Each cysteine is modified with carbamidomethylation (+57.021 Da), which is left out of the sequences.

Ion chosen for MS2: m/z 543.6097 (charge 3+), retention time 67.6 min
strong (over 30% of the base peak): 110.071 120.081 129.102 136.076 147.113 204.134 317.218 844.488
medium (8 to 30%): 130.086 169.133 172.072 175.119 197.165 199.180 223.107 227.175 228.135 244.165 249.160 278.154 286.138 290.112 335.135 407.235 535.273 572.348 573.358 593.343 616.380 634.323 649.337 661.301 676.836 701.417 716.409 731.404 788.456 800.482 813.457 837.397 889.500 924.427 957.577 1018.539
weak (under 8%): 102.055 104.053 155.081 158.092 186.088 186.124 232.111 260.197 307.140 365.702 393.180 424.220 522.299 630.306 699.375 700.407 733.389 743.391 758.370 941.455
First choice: IYGNYETGKDDLIK - highly likely
PTMs: none
Calculated monoisotopic mass: 1627.8094 Da
Error: -1.3 ppm
Share of listed intensity explained: 32%
Bonds covered: 7 of 13
Ion assignments:
m/z 147.11: y1 +K
m/z 260.20: y2 +I
m/z 788.46: y7
m/z 889.50: y8 +T
m/z 1018.54: y9 +E
m/z 676.84: y12++ +GNY
m/z 758.37: y13++ +Y
m/z 129.10: y1-H2O
m/z 130.09: y1-NH3
m/z 249.16: a2
m/z 335.14: int(YGN)
m/z 102.06: imm(E)
m/z 136.08: imm(Y)

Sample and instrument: The biological source of the sample is Dreissena rostriformis bugensis. The sample: material: digestive gland. The digesting enzyme was trypsin. Measurements were performed with Q Exactive HF-X as the instrument.